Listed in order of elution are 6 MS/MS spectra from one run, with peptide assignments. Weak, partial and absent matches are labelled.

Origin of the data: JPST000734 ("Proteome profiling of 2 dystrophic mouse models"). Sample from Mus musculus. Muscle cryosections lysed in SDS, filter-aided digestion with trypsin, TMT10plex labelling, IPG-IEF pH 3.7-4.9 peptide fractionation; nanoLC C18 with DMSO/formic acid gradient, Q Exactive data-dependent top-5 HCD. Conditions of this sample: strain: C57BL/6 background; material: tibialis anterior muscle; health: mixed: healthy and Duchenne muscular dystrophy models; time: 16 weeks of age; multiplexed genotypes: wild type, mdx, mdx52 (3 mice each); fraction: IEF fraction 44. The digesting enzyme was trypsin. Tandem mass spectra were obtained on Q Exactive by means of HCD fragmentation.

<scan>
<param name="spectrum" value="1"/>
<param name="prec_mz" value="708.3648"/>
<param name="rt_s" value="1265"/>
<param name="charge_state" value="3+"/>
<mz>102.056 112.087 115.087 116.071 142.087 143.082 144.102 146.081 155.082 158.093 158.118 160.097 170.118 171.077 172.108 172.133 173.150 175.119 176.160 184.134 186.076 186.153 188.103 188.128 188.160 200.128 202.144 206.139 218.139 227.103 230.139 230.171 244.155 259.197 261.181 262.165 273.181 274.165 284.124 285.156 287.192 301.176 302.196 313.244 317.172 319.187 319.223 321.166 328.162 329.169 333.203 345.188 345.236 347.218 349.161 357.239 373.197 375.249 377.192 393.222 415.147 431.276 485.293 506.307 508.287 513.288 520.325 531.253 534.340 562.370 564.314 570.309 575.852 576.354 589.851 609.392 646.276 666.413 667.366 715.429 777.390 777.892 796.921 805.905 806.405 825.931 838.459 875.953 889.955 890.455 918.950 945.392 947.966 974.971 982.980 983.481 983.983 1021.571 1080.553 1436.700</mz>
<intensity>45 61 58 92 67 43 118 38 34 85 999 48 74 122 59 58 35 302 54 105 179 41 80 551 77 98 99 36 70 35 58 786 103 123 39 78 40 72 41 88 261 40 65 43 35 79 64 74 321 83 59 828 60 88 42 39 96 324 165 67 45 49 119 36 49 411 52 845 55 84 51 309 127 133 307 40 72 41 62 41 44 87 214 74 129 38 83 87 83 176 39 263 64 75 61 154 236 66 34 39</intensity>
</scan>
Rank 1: [TMT6plex]-GPEGPPGK[TMT6plex]P[Oxidation]GEDGEP[Oxidation]GR, 70% or other, 30%
Precursor neutral mass: 2122.073 Da
Marked peaks: {"175.119": "y1 +R", "345.188": "y3 +P[Oxidation]G", "531.253": "y5 +GE", "646.276": "y6 +D", "945.392": "y9 +P[Oxidation]GE", "777.390": "y13++", "805.905": "y14++ +G", "918.950": "y16++ +PE", "287.192": "b1 +[TMT6plex]-G", "513.288": "b3 +PE", "570.309": "b4 +G", "667.366": "b5 +P", "589.851": "b8++ +PGK[TMT6plex]", "796.921": "b12++", "889.955": "b14++ +GE", "158.093": "y1-NH3", "328.162": "y3-NH3", "259.197": "a1", "485.293": "a3", "284.124": "int(PEG)", "415.147": "int(P[Oxidation]GED)", "609.392": "int(PPGK[TMT6plex])", "102.056": "imm. E", "112.087": "imm. R-NH3", "230.171": "intact tag", "806.405": "y14++ isotope", "890.455": "b14++ isotope"}

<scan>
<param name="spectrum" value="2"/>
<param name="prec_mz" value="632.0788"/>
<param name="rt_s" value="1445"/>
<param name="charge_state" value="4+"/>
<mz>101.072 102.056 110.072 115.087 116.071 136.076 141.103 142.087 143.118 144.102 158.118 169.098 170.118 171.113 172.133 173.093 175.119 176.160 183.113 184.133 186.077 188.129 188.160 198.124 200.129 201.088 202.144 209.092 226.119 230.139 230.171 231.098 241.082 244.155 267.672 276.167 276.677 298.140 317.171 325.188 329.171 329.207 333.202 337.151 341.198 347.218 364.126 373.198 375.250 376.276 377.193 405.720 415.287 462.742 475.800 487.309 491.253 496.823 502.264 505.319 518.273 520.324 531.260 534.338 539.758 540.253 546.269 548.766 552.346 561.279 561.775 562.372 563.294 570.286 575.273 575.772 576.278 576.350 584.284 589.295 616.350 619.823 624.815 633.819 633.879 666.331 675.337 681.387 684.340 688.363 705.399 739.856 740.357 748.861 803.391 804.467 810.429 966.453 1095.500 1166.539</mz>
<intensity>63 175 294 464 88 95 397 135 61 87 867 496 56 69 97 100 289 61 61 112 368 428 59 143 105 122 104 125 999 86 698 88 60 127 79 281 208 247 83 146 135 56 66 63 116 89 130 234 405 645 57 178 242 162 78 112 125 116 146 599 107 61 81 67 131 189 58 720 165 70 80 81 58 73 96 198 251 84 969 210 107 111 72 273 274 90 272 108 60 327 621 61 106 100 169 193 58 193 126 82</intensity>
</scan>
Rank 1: [TMT6plex]-KGHEENGDAVTEPQVAEEK[TMT6plex], 60% or K[TMT6plex]GHEENGDAVTEPQVAEEK[TMT6plex], 35%
Precursor neutral mass: 2524.286 Da
Marked peaks (first sequence): {"376.276": "y1 +K[TMT6plex]", "505.319": "y2 +E", "705.399": "y4 +AE", "804.467": "y5 +V", "415.287": "b2 +[TMT6plex]-KG", "552.346": "b3 +H", "276.677": "b3++", "681.387": "b4 +E", "341.198": "b4++", "810.429": "b5 +E", "405.720": "b5++", "462.742": "b6++ +N", "491.253": "b7++ +G", "548.766": "b8++ +D", "584.284": "b9++ +A", "633.819": "b10++ +V", "684.340": "b11++ +T", "748.861": "b12++ +E", "487.309": "y2-H2O", "244.155": "y2-H2O++", "616.350": "y3-H2O", "534.338": "b3-H2O", "267.672": "b3-H2O++", "539.758": "b8-H2O++", "540.253": "b8-NH3++", "575.273": "b9-H2O++", "575.772": "b9-NH3++", "624.815": "b10-H2O++", "675.337": "b11-H2O++", "739.856": "b12-H2O++", "740.357": "b12-NH3++", "325.188": "int(PQV)", "101.072": "imm. Q", "102.056": "imm. E", "110.072": "imm. H", "230.171": "intact tag", "576.278": "b9-NH3++ isotope"}

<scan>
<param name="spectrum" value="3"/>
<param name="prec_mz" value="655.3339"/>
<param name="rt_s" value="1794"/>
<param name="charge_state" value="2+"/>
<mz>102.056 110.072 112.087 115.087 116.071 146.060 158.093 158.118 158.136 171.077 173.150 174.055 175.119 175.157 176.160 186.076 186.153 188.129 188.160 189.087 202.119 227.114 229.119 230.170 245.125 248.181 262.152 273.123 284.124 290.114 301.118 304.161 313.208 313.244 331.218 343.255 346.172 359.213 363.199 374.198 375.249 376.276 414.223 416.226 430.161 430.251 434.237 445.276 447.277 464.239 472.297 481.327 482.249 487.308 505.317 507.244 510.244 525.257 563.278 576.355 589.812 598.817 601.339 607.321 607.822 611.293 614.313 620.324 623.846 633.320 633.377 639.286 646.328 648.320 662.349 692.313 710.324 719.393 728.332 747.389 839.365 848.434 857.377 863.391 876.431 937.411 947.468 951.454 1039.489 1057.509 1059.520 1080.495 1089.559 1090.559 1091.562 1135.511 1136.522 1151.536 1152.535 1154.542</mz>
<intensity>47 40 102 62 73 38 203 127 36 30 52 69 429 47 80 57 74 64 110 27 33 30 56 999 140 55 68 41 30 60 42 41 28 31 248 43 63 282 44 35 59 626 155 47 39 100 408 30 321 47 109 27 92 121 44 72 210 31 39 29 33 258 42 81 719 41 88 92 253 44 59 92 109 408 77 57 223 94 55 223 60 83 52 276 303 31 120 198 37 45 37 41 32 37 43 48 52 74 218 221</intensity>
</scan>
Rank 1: [TMT6plex]-EAW[Dioxidation]VEATSR, 90%
Mods: a TMT 6/10/11-plex tag on the N-terminus and dioxidation on W3 | Elemental formula: C53[13C]4H89N14[15N]O20 | Theoretical neutral mass: 1308.6513 Da | Precursor neutral mass: 1308.653 Da
Marked peaks: {"175.119": "y1 +R", "262.152": "y2 +S", "363.199": "y3 +T", "434.237": "y4 +A", "563.278": "y5 +E", "662.349": "y6 +V", "951.454": "y8 +AW[Dioxidation]", "359.213": "b1 +[TMT6plex]-E", "430.251": "b2 +A", "648.320": "b3 +W[Dioxidation]", "747.389": "b4 +V", "876.431": "b5 +E", "947.468": "b6 +A", "158.093": "y1-NH3", "245.125": "y2-NH3", "346.172": "y3-NH3", "416.226": "y4-H2O", "863.391": "y7-NH3", "331.218": "a1", "620.324": "a3", "719.393": "a4", "848.434": "a5", "646.328": "parent-H2O++", "102.056": "imm. E", "112.087": "imm. R-NH3", "230.170": "intact tag"}

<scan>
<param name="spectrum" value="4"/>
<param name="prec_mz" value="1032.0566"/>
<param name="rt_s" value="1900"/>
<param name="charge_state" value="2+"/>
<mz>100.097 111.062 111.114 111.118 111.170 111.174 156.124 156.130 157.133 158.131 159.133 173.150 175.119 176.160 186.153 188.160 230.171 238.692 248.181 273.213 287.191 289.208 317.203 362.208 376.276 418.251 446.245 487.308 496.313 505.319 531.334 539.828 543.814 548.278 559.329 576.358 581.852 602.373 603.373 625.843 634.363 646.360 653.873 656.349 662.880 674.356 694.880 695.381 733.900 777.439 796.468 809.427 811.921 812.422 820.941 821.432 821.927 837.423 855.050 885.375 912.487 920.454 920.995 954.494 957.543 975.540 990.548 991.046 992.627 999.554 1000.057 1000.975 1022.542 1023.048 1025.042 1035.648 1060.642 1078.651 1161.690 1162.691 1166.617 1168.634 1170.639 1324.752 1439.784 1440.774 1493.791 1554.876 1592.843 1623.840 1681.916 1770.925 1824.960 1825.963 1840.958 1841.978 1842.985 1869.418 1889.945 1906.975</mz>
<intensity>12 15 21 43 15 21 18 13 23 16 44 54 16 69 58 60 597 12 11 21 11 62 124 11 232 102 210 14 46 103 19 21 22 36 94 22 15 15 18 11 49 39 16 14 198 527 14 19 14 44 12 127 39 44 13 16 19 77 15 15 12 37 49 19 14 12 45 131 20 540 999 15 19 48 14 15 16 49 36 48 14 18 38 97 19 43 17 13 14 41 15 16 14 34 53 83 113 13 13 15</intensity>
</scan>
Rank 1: [TMT6plex]-SELDYM[Oxidation]SK[TMT6plex]EEK[TMT6plex] picked at isotope +1, 99%
Mods: a TMT 6/10/11-plex tag on the N-terminus, oxidation on M6, a TMT 6/10/11-plex tag on K8 and a TMT 6/10/11-plex tag on K11 | Elemental formula: C81[13C]12H151N16[15N]3O30S | Theoretical neutral mass: 2061.0909 Da | Precursor neutral mass: 2062.099 Da (M+1 peak)
Marked peaks: {"376.276": "y1 +K[TMT6plex]", "505.319": "y2 +E", "634.363": "y3 +E", "1078.651": "y5 +SK[TMT6plex]", "539.828": "y5++", "694.880": "y7++ +YM[Oxidation]", "317.203": "b1 +[TMT6plex]-S", "446.245": "b2 +E", "559.329": "b3 +L", "674.356": "b4 +D", "837.423": "b5 +Y", "487.308": "y2-H2O", "1060.642": "y5-H2O", "1161.690": "y6-CH4SO", "1324.752": "y7-CH4SO", "662.880": "y7-CH4SO++", "1439.784": "y8-CH4SO", "1681.916": "y10-CH4SO", "656.349": "b4-H2O", "920.454": "b6-CH4SO", "1493.791": "b9-CH4SO", "289.208": "a1", "418.251": "a2", "531.334": "a3", "646.360": "a4", "809.427": "a5", "999.554": "parent-CH4SO++", "1022.542": "parent-H2O++", "1023.048": "parent-NH3++", "230.171": "intact tag", "695.381": "y7++ isotope", "1000.057": "parent-CH4SO++ isotope", "1162.691": "y6-CH4SO isotope"}

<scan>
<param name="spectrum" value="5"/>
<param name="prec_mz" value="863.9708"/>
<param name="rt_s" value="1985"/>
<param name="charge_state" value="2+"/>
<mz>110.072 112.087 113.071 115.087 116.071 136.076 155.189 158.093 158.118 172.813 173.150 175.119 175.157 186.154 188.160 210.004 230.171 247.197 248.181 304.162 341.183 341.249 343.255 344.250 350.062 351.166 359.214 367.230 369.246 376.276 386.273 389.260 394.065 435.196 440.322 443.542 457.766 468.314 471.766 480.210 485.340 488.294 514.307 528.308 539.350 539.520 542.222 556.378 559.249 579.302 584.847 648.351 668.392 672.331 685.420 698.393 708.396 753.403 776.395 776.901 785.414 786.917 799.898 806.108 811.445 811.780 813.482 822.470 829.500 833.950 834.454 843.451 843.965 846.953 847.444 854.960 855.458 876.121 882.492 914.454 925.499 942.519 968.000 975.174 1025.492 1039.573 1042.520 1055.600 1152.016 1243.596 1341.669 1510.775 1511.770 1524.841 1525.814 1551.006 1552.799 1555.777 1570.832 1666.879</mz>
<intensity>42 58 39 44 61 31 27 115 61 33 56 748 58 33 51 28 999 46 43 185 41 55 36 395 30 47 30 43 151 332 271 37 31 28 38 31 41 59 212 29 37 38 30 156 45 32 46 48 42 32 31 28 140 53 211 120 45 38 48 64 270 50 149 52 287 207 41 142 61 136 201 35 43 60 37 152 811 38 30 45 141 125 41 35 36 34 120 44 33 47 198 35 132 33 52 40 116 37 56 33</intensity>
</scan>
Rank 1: [TMT6plex]-RVAEQELLD[Dehydrated]ASER, 65% or [TMT6plex]-RVAEQELLDAS[Dehydrated]ER, 20% or other, 15%
Precursor neutral mass: 1725.927 Da
Marked peaks (first sequence): {"175.119": "y1 +R", "304.162": "y2 +E", "559.249": "y5 +D[Dehydrated]AS", "672.331": "y6 +L", "785.414": "y7 +L", "914.454": "y8 +E", "1042.520": "y9 +Q", "1341.669": "y12 +VAE", "386.273": "b1 +[TMT6plex]-R", "485.340": "b2 +V", "556.378": "b3 +A", "685.420": "b4 +E", "813.482": "b5 +Q", "942.519": "b6 +E", "471.766": "b6++", "1055.600": "b7 +L", "528.308": "b7++", "584.847": "b8++ +L", "1552.799": "b12", "158.093": "y1-NH3", "542.222": "y5-NH3", "1025.492": "y9-NH3", "468.314": "b2-NH3", "539.350": "b3-NH3", "668.392": "b4-NH3", "925.499": "b6-NH3", "854.960": "parent-H2O++", "855.458": "parent-NH3++", "112.087": "imm. R-NH3", "230.171": "intact tag"}

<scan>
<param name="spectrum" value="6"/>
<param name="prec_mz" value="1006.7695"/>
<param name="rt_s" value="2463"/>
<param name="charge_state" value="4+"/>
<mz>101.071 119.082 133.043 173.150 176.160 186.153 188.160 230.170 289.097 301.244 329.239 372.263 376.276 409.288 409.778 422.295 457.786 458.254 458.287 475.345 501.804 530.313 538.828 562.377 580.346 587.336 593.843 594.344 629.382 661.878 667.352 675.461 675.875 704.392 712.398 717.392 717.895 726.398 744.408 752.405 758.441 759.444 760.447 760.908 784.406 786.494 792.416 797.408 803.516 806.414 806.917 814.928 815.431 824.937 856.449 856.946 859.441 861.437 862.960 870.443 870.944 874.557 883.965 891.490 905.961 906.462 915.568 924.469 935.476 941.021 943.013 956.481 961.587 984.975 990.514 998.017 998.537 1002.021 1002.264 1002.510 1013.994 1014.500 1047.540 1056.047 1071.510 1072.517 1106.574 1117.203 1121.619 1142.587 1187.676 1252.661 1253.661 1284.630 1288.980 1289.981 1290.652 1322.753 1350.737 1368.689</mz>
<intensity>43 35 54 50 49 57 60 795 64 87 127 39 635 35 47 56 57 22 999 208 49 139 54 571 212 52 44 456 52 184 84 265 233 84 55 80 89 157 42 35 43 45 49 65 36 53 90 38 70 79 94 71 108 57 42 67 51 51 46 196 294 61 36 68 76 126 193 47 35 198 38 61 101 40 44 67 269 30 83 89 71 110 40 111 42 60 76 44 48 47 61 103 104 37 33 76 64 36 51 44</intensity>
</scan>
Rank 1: [TMT6plex]-VGK[TMT6plex]GDSGQYTC[Carbamidomethyl]QATN[Deamidated]DVGK[TMT6plex]DMC[Carbamidomethyl]SAQLSVK[TMT6plex] picked at isotope +2, 90%
Mods: a TMT 6/10/11-plex tag on the N-terminus, a TMT 6/10/11-plex tag on K3, carbamidomethylation on C11, deamidation on N15, a TMT 6/10/11-plex tag on K19, carbamidomethylation on C22 and a TMT 6/10/11-plex tag on K29 | Elemental formula: C157[13C]16H285N41[15N]4O57S3 | Theoretical neutral mass: 4021.0366 Da | Precursor neutral mass: 4023.049 Da (M+2 peak)
Marked peaks: {"376.276": "y1 +K[TMT6plex]", "475.345": "y2 +V", "562.377": "y3 +S", "675.461": "y4 +L", "803.516": "y5 +Q", "874.557": "y6 +A", "961.587": "y7 +S", "1121.619": "y8 +C[Carbamidomethyl]", "1252.661": "y9 +M", "891.490": "y12++ +GK[TMT6plex]D", "941.021": "y13++ +V", "998.537": "y14++ +D", "1056.047": "y15++ +N[Deamidated]", "1106.574": "y16++ +T", "329.239": "b1 +[TMT6plex]-V", "372.263": "b3++ +GK[TMT6plex]", "915.568": "b5 +GD", "458.287": "b5++", "501.804": "b6++ +S", "530.313": "b7++ +G", "1187.676": "b8 +Q", "594.344": "b8++", "1350.737": "b9 +Y", "675.875": "b9++", "726.398": "b10++ +T", "806.414": "b11++ +C[Carbamidomethyl]", "870.443": "b12++ +Q", "905.961": "b13++ +A", "956.481": "b14++ +T", "1013.994": "b15++ +N[Deamidated]", "1071.510": "b16++ +D", "786.494": "y5-NH3", "1047.540": "y15-NH3++", "717.392": "b10-H2O++", "797.408": "b11-H2O++", "861.437": "b12-H2O++", "301.244": "a1", "1322.753": "a9", "289.097": "int(C[Carbamidomethyl]Q)", "587.336": "int(GK[TMT6plex]GD)", "629.382": "int(DVGK[TMT6plex])", "101.071": "imm. Q", "133.043": "imm. C(cam)", "230.170": "intact tag", "717.895": "b10-H2O++ isotope", "806.917": "b11++ isotope", "870.944": "b12++ isotope", "906.462": "b13++ isotope", "1014.500": "b15++ isotope", "1253.661": "y9 isotope"}